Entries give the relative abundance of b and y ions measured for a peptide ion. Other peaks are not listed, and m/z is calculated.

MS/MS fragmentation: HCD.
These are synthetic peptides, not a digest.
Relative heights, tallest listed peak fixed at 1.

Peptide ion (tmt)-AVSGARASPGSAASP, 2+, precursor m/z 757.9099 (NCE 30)
m/z: 116.07 Int.: 0.08 "y1+"
m/z: 203.10 Int.: 0.11 "y2+"
m/z: 301.21 Int.: 0.08 "b1+"
m/z: 400.28 Int.: 0.07 "b2+"
m/z: 465.27 Int.: 0.03 "b8++"
m/z: 487.31 Int.: 0.02 "b3+"
m/z: 585.83 Int.: 0.03 "b11++"
m/z: 586.28 Int.: 0.04 "y7+"
m/z: 615.37 Int.: 0.01 "b5+"
m/z: 621.34 Int.: 0.09 "b12++"
m/z: 656.86 Int.: 0.33 "b13++"
m/z: 700.38 Int.: 1.00 "b14++"
m/z: 771.47 Int.: 0.01 "b6+"
m/z: 929.54 Int.: 0.04 "b8+"
m/z: 1028.51 Int.: 0.02 "y12+"
m/z: 1115.54 Int.: 0.04 "y13+"
m/z: 1214.61 Int.: 0.04 "y14+"
m/z: 1241.68 Int.: 0.01 "b12+"
m/z: 1312.72 Int.: 0.04 "b13+"
m/z: 1399.75 Int.: 0.02 "b14+"

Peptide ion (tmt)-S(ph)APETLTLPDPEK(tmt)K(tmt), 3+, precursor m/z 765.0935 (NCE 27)
m/z: 367.27 Int.: 0.02 "y2++"
m/z: 376.28 Int.: 0.01 "y1+"
m/z: 397.17 Int.: 0.04 "b1+"
m/z: 468.21 Int.: 0.03 "b2+"
m/z: 480.32 Int.: 1.00 "y4++"
m/z: 586.36 Int.: 0.10 "y6++"
m/z: 642.90 Int.: 0.02 "y7++"
m/z: 693.42 Int.: 0.01 "y8++"
m/z: 913.54 Int.: 0.05 "y12++"
m/z: 949.06 Int.: 0.03 "y13++"
m/z: 959.63 Int.: 0.02 "y4+"
m/z: 1171.71 Int.: 0.03 "y6+"
m/z: 1334.64 Int.: 0.07 "b10+"

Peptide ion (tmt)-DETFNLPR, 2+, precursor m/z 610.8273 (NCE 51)
m/z: 175.12 Int.: 0.62 "y1+"
m/z: 272.17 Int.: 0.43 "y2+"
m/z: 345.20 Int.: 0.79 "b1+"
m/z: 385.26 Int.: 0.07 "y3+"
m/z: 474.24 Int.: 1.00 "b2+"
m/z: 499.30 Int.: 0.04 "y4+"
m/z: 575.29 Int.: 0.96 "b3+"
m/z: 646.37 Int.: 0.03 "y5+"
m/z: 722.36 Int.: 0.22 "b4+"
m/z: 747.41 Int.: 0.04 "y6+"
m/z: 836.40 Int.: 0.13 "b5+"
m/z: 876.46 Int.: 0.04 "y7+"

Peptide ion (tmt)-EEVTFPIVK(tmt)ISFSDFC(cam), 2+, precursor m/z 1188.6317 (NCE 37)
m/z: 179.05 Int.: 0.06 "y1+"
m/z: 326.12 Int.: 0.08 "y2+"
m/z: 359.21 Int.: 0.30 "b1+"
m/z: 488.26 Int.: 1.00 "b2+"
m/z: 587.32 Int.: 0.53 "b3+"
m/z: 688.37 Int.: 0.77 "b4+"
m/z: 751.46 Int.: 0.65 "b9++"
m/z: 808.00 Int.: 0.23 "b10++"
m/z: 835.44 Int.: 0.58 "b5+"
m/z: 851.51 Int.: 0.12 "b11++"
m/z: 925.05 Int.: 0.12 "b12++"
m/z: 932.49 Int.: 0.08 "b6+"
m/z: 968.56 Int.: 0.10 "b13++"
m/z: 1026.08 Int.: 0.47 "b14++"
m/z: 1045.58 Int.: 0.19 "b7+"
m/z: 1099.61 Int.: 0.09 "b15++"
m/z: 1144.65 Int.: 0.10 "b8+"
m/z: 1541.82 Int.: 0.11 "y11+"

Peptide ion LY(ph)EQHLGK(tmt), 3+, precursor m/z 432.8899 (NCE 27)
m/z: 273.69 Int.: 0.03 "y3++"
m/z: 342.22 Int.: 0.10 "y4++"
m/z: 357.12 Int.: 0.10 "b2+"
m/z: 376.14 Int.: 0.24 "b5++"
m/z: 376.28 Int.: 0.05 "y1+"
m/z: 406.25 Int.: 0.03 "y5++"
m/z: 432.69 Int.: 0.05 "b6++"
m/z: 433.30 Int.: 1.00 "y2+"
m/z: 470.77 Int.: 0.13 "y6++"
m/z: 486.16 Int.: 0.04 "b3+"
m/z: 546.38 Int.: 0.23 "y3+"
m/z: 592.29 Int.: 0.79 "y7++"
m/z: 614.22 Int.: 0.05 "b4+"
m/z: 683.44 Int.: 0.02 "y4+"
m/z: 751.28 Int.: 0.12 "b5+"

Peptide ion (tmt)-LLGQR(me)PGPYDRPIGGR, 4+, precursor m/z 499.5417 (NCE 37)
m/z: 175.12 Int.: 0.19 "y1+"
m/z: 232.14 Int.: 0.02 "y2+"
m/z: 250.15 Int.: 0.15 "y5++"
m/z: 289.16 Int.: 0.36 "y3+"
m/z: 328.20 Int.: 0.65 "y6++"
m/z: 343.25 Int.: 0.30 "b1+"
m/z: 344.19 Int.: 0.04 "y9+++"
m/z: 385.72 Int.: 0.02 "y7++"
m/z: 395.54 Int.: 0.14 "y11+++"
m/z: 402.25 Int.: 0.18 "y4+"
m/z: 406.27 Int.: 0.35 "b5++"
m/z: 452.25 Int.: 0.01 "y12+++"
m/z: 456.34 Int.: 0.26 "b2+"
m/z: 467.25 Int.: 0.04 "y8++"
m/z: 483.31 Int.: 0.44 "b7++"
m/z: 499.30 Int.: 1.00 "y5+"
m/z: 499.62 Int.: 0.47 "b11+++"
m/z: 513.36 Int.: 0.55 "b3+"
m/z: 513.94 Int.: 0.07 "y14+++"
m/z: 515.78 Int.: 0.22 "y9++"
m/z: 531.83 Int.: 0.02 "b8++"
m/z: 531.97 Int.: 0.02 "b12+++"
m/z: 544.29 Int.: 0.32 "y10++"
m/z: 551.64 Int.: 0.15 "y15+++"
m/z: 569.67 Int.: 0.02 "b13+++"
m/z: 588.68 Int.: 0.05 "b14+++"
m/z: 592.81 Int.: 0.94 "y11++"
m/z: 607.68 Int.: 0.12 "b15+++"
m/z: 613.37 Int.: 0.08 "b9++"
m/z: 641.42 Int.: 0.58 "b4+"
m/z: 670.88 Int.: 0.44 "b10++"
m/z: 748.93 Int.: 0.05 "b11++"
m/z: 826.95 Int.: 0.06 "y15++"

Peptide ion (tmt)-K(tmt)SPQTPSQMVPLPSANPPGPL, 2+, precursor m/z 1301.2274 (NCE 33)
m/z: 229.15 Int.: 0.04 "y2+"
m/z: 286.18 Int.: 0.02 "y3+"
m/z: 383.23 Int.: 0.12 "y4+"
m/z: 480.28 Int.: 1.00 "y5+"
m/z: 587.43 Int.: 0.07 "b1+"
m/z: 594.32 Int.: 0.04 "y6+"
m/z: 674.46 Int.: 0.05 "b2+"
m/z: 771.94 Int.: 0.19 "b10++"
m/z: 820.47 Int.: 0.02 "b11++"
m/z: 849.45 Int.: 0.07 "y9+"
m/z: 877.01 Int.: 0.10 "b12++"
m/z: 899.57 Int.: 0.04 "b4+"
m/z: 1000.62 Int.: 0.09 "b5+"
m/z: 1059.58 Int.: 0.03 "y11+"
m/z: 1061.59 Int.: 0.06 "b16++"
m/z: 1184.70 Int.: 0.02 "b7+"
m/z: 1312.76 Int.: 0.04 "b8+"
m/z: 1443.80 Int.: 0.06 "b9+"
m/z: 1542.87 Int.: 0.15 "b10+"
m/z: 1753.01 Int.: 0.03 "b12+"

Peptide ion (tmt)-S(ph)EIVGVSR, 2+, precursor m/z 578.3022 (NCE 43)
m/z: 175.12 Int.: 1.00 "y1+"
m/z: 262.15 Int.: 0.16 "y2+"
m/z: 361.22 Int.: 0.04 "y3+"
m/z: 397.17 Int.: 0.10 "b1+"
m/z: 418.24 Int.: 0.27 "y4+"
m/z: 517.31 Int.: 0.17 "y5+"
m/z: 526.21 Int.: 0.05 "b2+"
m/z: 630.39 Int.: 0.17 "y6+"
m/z: 639.30 Int.: 0.09 "b3+"
m/z: 738.36 Int.: 0.02 "b4+"
m/z: 759.44 Int.: 0.05 "y7+"
m/z: 795.39 Int.: 0.04 "b5+"

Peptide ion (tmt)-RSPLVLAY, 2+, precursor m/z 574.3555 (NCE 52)
m/z: 182.08 Int.: 1.00 "y1+"
m/z: 253.12 Int.: 0.16 "y2+"
m/z: 342.22 Int.: 0.66 "b4++"
m/z: 386.27 Int.: 0.69 "b1+"
m/z: 391.76 Int.: 0.16 "b5++"
m/z: 473.30 Int.: 0.21 "b2+"
m/z: 570.36 Int.: 0.36 "b3+"
m/z: 683.44 Int.: 0.92 "b4+"
m/z: 782.51 Int.: 0.20 "b5+"
m/z: 895.59 Int.: 0.01 "b6+"

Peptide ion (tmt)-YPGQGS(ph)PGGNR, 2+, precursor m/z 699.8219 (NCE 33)
m/z: 175.12 Int.: 0.10 "y1+"
m/z: 289.16 Int.: 0.03 "y2+"
m/z: 346.18 Int.: 0.05 "y3+"
m/z: 393.23 Int.: 0.70 "b1+"
m/z: 403.20 Int.: 0.02 "y4+"
m/z: 490.29 Int.: 0.01 "b2+"
m/z: 500.26 Int.: 1.00 "y5+"
m/z: 503.71 Int.: 0.02 "y10++"
m/z: 547.31 Int.: 0.02 "b3+"
m/z: 675.37 Int.: 0.05 "b4+"
m/z: 732.39 Int.: 0.03 "b5+"
m/z: 1006.41 Int.: 0.10 "y10+"

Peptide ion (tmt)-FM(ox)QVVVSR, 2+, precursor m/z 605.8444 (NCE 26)
m/z: 175.12 Int.: 1.00 "y1+"
m/z: 850.47 Int.: 0.67 "b5+"
m/z: 949.54 Int.: 0.33 "b6+"
m/z: 1036.57 Int.: 0.33 "b7+"

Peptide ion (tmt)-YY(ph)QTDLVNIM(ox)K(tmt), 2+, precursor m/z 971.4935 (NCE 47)
m/z: 376.28 Int.: 0.50 "y1+"
m/z: 393.23 Int.: 1.00 "b1+"
m/z: 636.26 Int.: 0.42 "b2+"
m/z: 764.32 Int.: 0.18 "b3+"
m/z: 865.37 Int.: 0.08 "b4+"
m/z: 980.40 Int.: 0.82 "b5+"
m/z: 1093.48 Int.: 0.12 "b6+"
m/z: 1192.55 Int.: 0.03 "b7+"
m/z: 1306.59 Int.: 0.03 "b8+"

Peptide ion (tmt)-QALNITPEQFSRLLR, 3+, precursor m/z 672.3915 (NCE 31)
m/z: 120.08 Int.: 0.02 "Imm-F"
m/z: 175.12 Int.: 0.86 "y1+"
m/z: 279.20 Int.: 0.02 "y4++"
m/z: 288.20 Int.: 0.04 "y2+"
m/z: 322.71 Int.: 0.03 "y5++"
m/z: 358.23 Int.: 0.31 "b1+"
m/z: 396.25 Int.: 0.03 "y6++"
m/z: 401.29 Int.: 0.09 "y3+"
m/z: 429.27 Int.: 0.24 "b2+"
m/z: 460.28 Int.: 0.68 "y7++"
m/z: 542.35 Int.: 0.26 "b3+"
m/z: 573.32 Int.: 0.37 "y9++"
m/z: 623.85 Int.: 0.11 "y10++"
m/z: 644.42 Int.: 0.03 "y5+"
m/z: 656.39 Int.: 1.00 "b4+"
m/z: 680.39 Int.: 0.07 "y11++"
m/z: 737.41 Int.: 0.16 "y12++"
m/z: 769.48 Int.: 0.48 "b5+"
m/z: 791.49 Int.: 0.03 "y6+"
m/z: 793.95 Int.: 0.27 "y13++"
m/z: 807.94 Int.: 0.17 "b12++"
m/z: 829.47 Int.: 0.59 "y14++"
m/z: 864.49 Int.: 0.32 "b13++"
m/z: 870.52 Int.: 0.58 "b6+"
m/z: 919.55 Int.: 0.07 "y7+"
m/z: 921.03 Int.: 0.98 "b14++"
m/z: 1048.59 Int.: 0.02 "y8+"
m/z: 1096.62 Int.: 0.21 "b8+"
m/z: 1145.64 Int.: 0.24 "y9+"
m/z: 1224.68 Int.: 0.01 "b9+"
m/z: 1246.69 Int.: 0.04 "y10+"